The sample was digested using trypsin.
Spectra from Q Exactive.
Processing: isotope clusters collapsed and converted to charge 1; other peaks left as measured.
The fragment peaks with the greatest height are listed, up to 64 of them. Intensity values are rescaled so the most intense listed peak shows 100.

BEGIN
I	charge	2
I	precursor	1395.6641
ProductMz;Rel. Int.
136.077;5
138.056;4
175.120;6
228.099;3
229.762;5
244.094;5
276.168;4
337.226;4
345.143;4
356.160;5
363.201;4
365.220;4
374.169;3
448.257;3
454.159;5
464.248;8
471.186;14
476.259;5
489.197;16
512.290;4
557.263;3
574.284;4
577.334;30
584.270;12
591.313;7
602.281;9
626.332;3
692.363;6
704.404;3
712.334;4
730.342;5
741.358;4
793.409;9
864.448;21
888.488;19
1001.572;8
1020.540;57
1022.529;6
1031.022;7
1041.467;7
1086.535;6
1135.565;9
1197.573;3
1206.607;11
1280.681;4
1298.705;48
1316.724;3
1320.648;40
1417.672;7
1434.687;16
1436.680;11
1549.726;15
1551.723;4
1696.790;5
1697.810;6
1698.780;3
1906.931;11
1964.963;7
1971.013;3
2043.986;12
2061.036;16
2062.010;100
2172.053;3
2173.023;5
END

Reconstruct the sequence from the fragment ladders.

Precursor at m/z 1395.6641 and 2+, hence neutral mass 2789.314 Da.

Beginning at water plus a proton (19.018), read the y ions from the C-terminus:
y1 175.120: +156.102 = R
y2 276.168: +101.048 = T
y3 363.201: +87.033 = S
y4 464.248: +101.047 = T
y5 577.334: +113.086 = L/I
y6 692.363: +115.029 = D
y7 793.409: +101.046 = T
y8 864.448: +71.039 = A
y 1020.540: +156.092 = tentatively R, or G + V, order unknown
y 1135.565: +115.025 = D
y 1206.607: +71.042 = A
y 1320.648: +114.041 = N
y 1434.687: +114.039 = N
y 1549.726: +115.039 = possibly D
y 1696.790: +147.064 = F
y 1906.931: +210.141 = tentatively L/I + P, order unknown
Difference between MH+ and the last y ion: 883.39 = a gap, not read here

The b ladder begins at 1.007 (a proton) and is read from the N-terminus:
b 374.169: +373.162 = a gap, not read here
b 489.197: +115.028 = D
b 602.281: +113.084 = L/I
b 730.342: +128.061 = Q

The complement of y 1906.931 lies 154.06 from b 730.342: tentatively G + P, order unknown

From these steps alone: {373.162}DLQ{154.06}{210.141}F{115.039}NNAD{156.092}ATDLTSTR. Read L as L or I.

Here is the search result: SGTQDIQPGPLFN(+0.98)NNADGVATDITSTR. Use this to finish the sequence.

SGTQ accounts for the 373.162 gap (calc. 373.160).
PG accounts for the 154.06 gap (calc. 154.074).
PL accounts for the 210.141 gap (calc. 210.137).
N(+0.98) accounts for the 115.039 gap (calc. 115.027).
GV accounts for the 156.092 gap (calc. 156.090).
The whole peptide comes to 2789.310 Da, against 2789.314 measured.

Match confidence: 0.95
Peak identities: y1+ 175.120, y2+ 276.168, y3+ 363.201, y4+ 464.248, y5+ 577.334, y6+ 692.363, y7+ 793.409, y8+ 864.448, y10+ 1020.540, y11+ 1135.565, y12+ 1206.607, y13+ 1320.648, y14+ 1434.687, y15+ 1549.726, y16+ 1696.790, y18+ 1906.931, b4+ 374.169, b5+ 489.197, b6+ 602.281, b7+ 730.342, y14-NH3+ 1417.672, y20-NH3+ 2043.986, y21-NH3+ 2172.053, b3-H2O+ 228.099, b4-H2O+ 356.160, b5-H2O+ 471.186, b6-H2O+ 584.270, b7-H2O+ 712.334, a6+ 574.284, int(QD) 244.094, int(TQD) 345.143, int(PGPL) 365.220, int(PGPLF) 512.290